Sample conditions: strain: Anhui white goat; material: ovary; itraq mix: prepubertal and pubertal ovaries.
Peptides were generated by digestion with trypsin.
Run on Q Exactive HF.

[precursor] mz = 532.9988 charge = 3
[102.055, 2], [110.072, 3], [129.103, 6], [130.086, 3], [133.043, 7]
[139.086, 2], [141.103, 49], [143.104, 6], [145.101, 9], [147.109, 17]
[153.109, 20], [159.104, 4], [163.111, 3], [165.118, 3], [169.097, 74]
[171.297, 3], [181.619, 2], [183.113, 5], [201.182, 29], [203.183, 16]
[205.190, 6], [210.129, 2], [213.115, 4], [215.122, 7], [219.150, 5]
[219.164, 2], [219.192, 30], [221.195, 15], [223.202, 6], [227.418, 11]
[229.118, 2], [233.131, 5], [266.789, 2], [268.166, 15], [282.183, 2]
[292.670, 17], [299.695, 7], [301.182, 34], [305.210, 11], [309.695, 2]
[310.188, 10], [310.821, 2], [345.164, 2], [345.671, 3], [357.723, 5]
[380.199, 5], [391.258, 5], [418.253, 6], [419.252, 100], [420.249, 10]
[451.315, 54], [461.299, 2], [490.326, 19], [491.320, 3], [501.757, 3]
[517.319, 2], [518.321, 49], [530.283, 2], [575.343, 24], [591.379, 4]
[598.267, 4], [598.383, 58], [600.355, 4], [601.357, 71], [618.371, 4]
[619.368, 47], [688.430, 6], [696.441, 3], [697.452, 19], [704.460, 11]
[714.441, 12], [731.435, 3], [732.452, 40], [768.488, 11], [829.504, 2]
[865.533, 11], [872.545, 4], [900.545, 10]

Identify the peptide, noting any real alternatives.
(itraq8)-NVTLPAVFK(itraq8) (confidence 0.99)

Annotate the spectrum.
141.103 = int PA-CO; 169.097 = int PA; 268.166 = int PAV; 299.695 = y2++; 305.210 = tag ion; 391.258 = a1; 419.252 = b1; 451.315 = y1; 490.326 = a2; 518.321 = b2; 591.379 = a3; 598.383 = y2; 601.357 = b3-H2O; 619.368 = b3; 697.452 = y3; 704.460 = a4; 714.441 = b4-H2O; 732.452 = b4; 768.488 = y4; 829.504 = b5; 865.533 = y5; 872.545 = a6; 900.545 = b6

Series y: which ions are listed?
y1, y2, y3, y4 and y5.

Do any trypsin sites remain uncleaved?
No site was missed.